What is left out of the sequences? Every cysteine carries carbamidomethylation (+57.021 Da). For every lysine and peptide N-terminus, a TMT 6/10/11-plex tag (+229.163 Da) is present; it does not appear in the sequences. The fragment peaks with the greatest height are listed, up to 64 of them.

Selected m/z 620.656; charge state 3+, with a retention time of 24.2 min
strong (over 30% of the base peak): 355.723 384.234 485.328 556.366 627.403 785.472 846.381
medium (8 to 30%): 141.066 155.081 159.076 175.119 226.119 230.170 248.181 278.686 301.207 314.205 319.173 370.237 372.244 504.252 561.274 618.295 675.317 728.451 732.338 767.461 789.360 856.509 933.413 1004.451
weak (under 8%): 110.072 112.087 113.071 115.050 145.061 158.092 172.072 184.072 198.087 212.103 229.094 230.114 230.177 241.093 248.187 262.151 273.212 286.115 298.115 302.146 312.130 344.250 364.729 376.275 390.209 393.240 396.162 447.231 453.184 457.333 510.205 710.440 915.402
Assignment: AALAATGAASGGGGGGGGAGSR
ID confidence: near certain
Elemental formula: C71[13C]4H127N26[15N]O28
Theoretical neutral mass: 1858.9448 Da
Intensity explained: 70%
Bond coverage: 21 of 21
Order not shown by the fragments: none
Fragment assignments: b4 (556.366), b3 (485.328), b5 (627.403), y12 (846.381), b7 (785.472), y13 (933.413), y11 (789.360), b2 (372.244), y10 (732.338), intact tag (230.170), y9 (675.317), y8 (618.295), b7-H2O (767.461), y7 (561.274), y1 (175.119), b6 (728.451), b8 (856.509), y6 (504.252), internal-TG (159.076), y3 (319.173), b1 (301.207), y14 (1004.451), internal-TG-H2O (141.066), y1-NH3 (158.092), y5 (447.231), a1 (273.212), internal-SG (145.061), internal-GGG (172.072), y3-NH3 (302.146), a3 (457.333), internal-GG (115.050), b6-H2O (710.440), internal-ATG (230.114), y4 (390.209), y13-H2O (915.402), internal-ATG-H2O (212.103), a2 (344.250), internal-GGGG (229.094), immonium R-NH3 (112.087), y2 (262.151)

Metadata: Derived from Homo sapiens. Recorded for this sample: run type: fraction series; material: cells; fraction: 5. Proteolytic enzyme: trypsin. Note that the data were acquired on Q Exactive HF with HCD fragmentation.